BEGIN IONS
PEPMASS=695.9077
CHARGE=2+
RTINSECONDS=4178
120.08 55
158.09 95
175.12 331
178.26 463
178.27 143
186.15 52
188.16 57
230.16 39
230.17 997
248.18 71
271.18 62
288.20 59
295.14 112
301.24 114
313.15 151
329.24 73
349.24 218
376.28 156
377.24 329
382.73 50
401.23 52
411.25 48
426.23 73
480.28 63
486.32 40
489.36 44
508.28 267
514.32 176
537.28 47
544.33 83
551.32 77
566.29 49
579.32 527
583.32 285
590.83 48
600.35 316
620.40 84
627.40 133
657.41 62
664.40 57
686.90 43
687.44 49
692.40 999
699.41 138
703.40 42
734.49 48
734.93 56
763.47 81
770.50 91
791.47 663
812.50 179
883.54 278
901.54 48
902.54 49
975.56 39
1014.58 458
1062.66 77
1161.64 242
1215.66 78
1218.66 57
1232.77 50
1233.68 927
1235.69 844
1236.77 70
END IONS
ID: (tmt)-FMALVPSQLR (0.99)
PTMs: a TMT 6/10/11-plex tag on the N-terminus; Calculated monoisotopic mass: 1389.8005 Da; Share of listed intensity explained: 59%; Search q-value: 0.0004
Annotation: imm(F) (120.08); y1-NH3 (158.09); y1 (175.12); cleaved tag (230.17); y2-NH3 (271.18); y2 (288.20); int(PSQ-H2O) (295.14); int(PSQ) (313.15); a1 (349.24); b1 (377.24); int(PSQL) (426.23); a2 (480.28); b2 (508.28); a3 (551.32); b3 (579.32); y5-NH3 (583.32); y5 (600.35); a4 (664.40); parent-H2O++ (686.90); b4 (692.40); y6 (699.41); a5 (763.47); b5 (791.47); y7 (812.50); y8 (883.54); b7 (975.56); y9 (1014.58)

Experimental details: The material is from Cricetulus griseus. Experimental condition: tmt channels: CHO-K1-IgG cells, CHL-YN-IgG cells, lung tissue (triplicates); fraction: 23. For digestion, trypsin was used. Spectra were acquired by HCD fragmentation; the instrument was Orbitrap Fusion Lumos.